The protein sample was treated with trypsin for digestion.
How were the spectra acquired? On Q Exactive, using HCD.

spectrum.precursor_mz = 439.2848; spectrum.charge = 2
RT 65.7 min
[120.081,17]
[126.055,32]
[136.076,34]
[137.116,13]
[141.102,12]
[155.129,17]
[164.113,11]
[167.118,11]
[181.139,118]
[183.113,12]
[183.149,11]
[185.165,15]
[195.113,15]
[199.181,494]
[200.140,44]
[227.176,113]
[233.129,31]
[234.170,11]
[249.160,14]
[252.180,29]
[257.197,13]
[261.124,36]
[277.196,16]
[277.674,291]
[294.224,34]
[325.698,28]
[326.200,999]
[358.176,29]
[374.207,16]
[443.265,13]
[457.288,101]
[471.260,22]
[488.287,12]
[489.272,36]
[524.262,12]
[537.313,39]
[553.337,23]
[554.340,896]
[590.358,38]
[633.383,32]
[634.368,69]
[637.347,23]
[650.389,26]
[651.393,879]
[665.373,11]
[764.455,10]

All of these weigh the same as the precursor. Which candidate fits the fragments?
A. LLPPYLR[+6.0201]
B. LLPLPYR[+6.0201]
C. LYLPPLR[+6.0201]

The answer is LLPPYLR[+6.0201], option A. Matched b and y ions stand at 8 for A, 6 for B and 2 for C.

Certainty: 0.99
Peaks accounted for: immonium Y (136.08), y1-NH3 (164.11), int PP-CO (167.12), y1 (181.14), int PP (195.11), a2 (199.18), b2 (227.18), int PY-CO (233.13), int PY (261.12), y2-NH3 (277.20), y4++ (277.67), y2 (294.22), y5++ (326.20), int PPY (358.18), int PYL (374.21), y3 (457.29), int LPPY (471.26), y4-NH3 (537.31), y4 (554.34), y5-NH3 (634.37), y5 (651.39)